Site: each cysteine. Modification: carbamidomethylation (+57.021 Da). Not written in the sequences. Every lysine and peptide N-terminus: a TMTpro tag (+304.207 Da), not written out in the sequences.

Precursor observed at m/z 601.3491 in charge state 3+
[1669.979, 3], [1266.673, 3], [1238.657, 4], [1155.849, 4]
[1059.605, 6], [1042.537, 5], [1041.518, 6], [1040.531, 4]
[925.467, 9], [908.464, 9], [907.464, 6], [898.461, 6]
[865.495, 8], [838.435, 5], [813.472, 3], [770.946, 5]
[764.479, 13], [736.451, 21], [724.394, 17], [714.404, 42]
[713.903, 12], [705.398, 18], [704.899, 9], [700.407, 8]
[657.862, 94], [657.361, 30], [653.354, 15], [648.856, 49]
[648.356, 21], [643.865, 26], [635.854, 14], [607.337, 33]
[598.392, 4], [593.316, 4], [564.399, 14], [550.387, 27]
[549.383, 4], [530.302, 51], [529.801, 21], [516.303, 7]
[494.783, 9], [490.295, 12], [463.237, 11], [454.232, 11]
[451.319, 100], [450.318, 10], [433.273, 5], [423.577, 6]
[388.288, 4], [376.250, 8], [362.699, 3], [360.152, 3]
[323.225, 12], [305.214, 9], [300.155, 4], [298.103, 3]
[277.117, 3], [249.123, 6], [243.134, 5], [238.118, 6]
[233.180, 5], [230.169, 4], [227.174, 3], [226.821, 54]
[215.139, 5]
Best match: ANYANSIAEIK - confident
Modified residues: only the fixed ones | Monoisotopic mass: 1801.0231 Da | Precursor error: +1.3 ppm | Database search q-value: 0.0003 | Order taken from the database: A8-E9
Peak annotations:
451.319 → y1
564.399 → y2
764.479 → y4
713.903 → y10(2+)
376.250 → b1
490.295 → b2
653.354 → b3
724.394 → b4
838.435 → b5
925.467 → b6
648.356 → y9-17(2+)
704.899 → y10-18(2+)
907.464 → b6-18
305.214 → intact tag

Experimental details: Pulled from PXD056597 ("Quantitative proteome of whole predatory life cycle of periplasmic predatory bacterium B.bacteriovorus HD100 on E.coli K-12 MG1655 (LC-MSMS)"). In terms of species, the sample is from Bdellovibrio bacteriovorus HD100. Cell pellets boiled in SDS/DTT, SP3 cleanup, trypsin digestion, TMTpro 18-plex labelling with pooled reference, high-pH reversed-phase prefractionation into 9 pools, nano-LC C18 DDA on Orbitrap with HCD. Proteins were proteolysed with trypsin. Which instrument? Orbitrap Fusion Lumos.